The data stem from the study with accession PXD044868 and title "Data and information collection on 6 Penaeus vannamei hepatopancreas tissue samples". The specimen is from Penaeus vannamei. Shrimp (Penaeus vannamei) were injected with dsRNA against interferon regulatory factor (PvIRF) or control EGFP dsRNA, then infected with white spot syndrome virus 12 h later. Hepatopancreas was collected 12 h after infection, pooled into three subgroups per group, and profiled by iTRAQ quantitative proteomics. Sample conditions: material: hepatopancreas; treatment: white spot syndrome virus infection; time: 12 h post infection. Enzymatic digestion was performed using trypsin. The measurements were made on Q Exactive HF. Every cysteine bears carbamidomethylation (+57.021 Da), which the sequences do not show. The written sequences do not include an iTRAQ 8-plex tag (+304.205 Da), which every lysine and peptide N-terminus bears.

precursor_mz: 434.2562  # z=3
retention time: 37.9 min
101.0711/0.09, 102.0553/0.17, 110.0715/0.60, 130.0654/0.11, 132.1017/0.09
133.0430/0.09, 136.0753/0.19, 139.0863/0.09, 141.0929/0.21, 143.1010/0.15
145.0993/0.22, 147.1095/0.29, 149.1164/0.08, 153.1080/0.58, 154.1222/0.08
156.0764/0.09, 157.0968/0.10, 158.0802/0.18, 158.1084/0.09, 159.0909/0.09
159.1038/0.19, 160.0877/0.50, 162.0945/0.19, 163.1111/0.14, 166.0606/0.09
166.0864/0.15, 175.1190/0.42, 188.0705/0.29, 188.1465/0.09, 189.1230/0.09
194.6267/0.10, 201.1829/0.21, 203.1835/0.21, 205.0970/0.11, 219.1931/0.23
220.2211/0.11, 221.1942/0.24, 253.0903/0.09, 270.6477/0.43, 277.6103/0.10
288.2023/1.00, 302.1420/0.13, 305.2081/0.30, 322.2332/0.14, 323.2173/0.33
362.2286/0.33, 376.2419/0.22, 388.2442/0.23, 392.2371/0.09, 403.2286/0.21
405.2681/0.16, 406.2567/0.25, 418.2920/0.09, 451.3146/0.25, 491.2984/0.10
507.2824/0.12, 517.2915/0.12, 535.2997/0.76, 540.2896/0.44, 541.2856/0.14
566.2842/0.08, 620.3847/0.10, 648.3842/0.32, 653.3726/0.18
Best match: TELIHDLR
Confidence: 99%
PTMs: only the fixed ones | Elemental formula: C50[13C]7H97N16[15N]O17 | Calculated monoisotopic mass: 1299.7454 Da | Measured neutral mass: 1299.747 Da | Order taken from the database: none
Marked peaks:
101.0711/0.09 <unassigned>, 102.0553/0.17 <imm E>, 110.0715/0.60 <imm H>, 130.0654/0.11 <unassigned>, 132.1017/0.09 <unassigned>
133.0430/0.09 <unassigned>, 136.0753/0.19 <unassigned>, 139.0863/0.09 <unassigned>, 141.0929/0.21 <unassigned>, 143.1010/0.15 <unassigned>
145.0993/0.22 <unassigned>, 147.1095/0.29 <unassigned>, 149.1164/0.08 <unassigned>, 153.1080/0.58 <unassigned>, 154.1222/0.08 <unassigned>
156.0764/0.09 <unassigned>, 157.0968/0.10 <unassigned>, 158.0802/0.18 <unassigned>, 158.1084/0.09 <unassigned>, 159.0909/0.09 <unassigned>
159.1038/0.19 <unassigned>, 160.0877/0.50 <unassigned>, 162.0945/0.19 <unassigned>, 163.1111/0.14 <unassigned>, 166.0606/0.09 <unassigned>
166.0864/0.15 <unassigned>, 175.1190/0.42 <y1>, 188.0705/0.29 <unassigned>, 188.1465/0.09 <unassigned>, 189.1230/0.09 <unassigned>
194.6267/0.10 <unassigned>, 201.1829/0.21 <unassigned>, 203.1835/0.21 <unassigned>, 205.0970/0.11 <unassigned>, 219.1931/0.23 <unassigned>
220.2211/0.11 <unassigned>, 221.1942/0.24 <unassigned>, 253.0903/0.09 <unassigned>, 270.6477/0.43 <y4++>, 277.6103/0.10 <unassigned>
288.2023/1.00 <y2>, 302.1420/0.13 <unassigned>, 305.2081/0.30 <unassigned>, 322.2332/0.14 <unassigned>, 323.2173/0.33 <unassigned>
362.2286/0.33 <unassigned>, 376.2419/0.22 <unassigned>, 388.2442/0.23 <unassigned>, 392.2371/0.09 <unassigned>, 403.2286/0.21 <y3>
405.2681/0.16 <unassigned>, 406.2567/0.25 <b1>, 418.2920/0.09 <unassigned>, 451.3146/0.25 <unassigned>, 491.2984/0.10 <unassigned>
507.2824/0.12 <b6++>, 517.2915/0.12 <b2-H2O>, 535.2997/0.76 <b2>, 540.2896/0.44 <y4>, 541.2856/0.14 <unassigned>
566.2842/0.08 <unassigned>, 620.3847/0.10 <a3>, 648.3842/0.32 <b3>, 653.3726/0.18 <y5>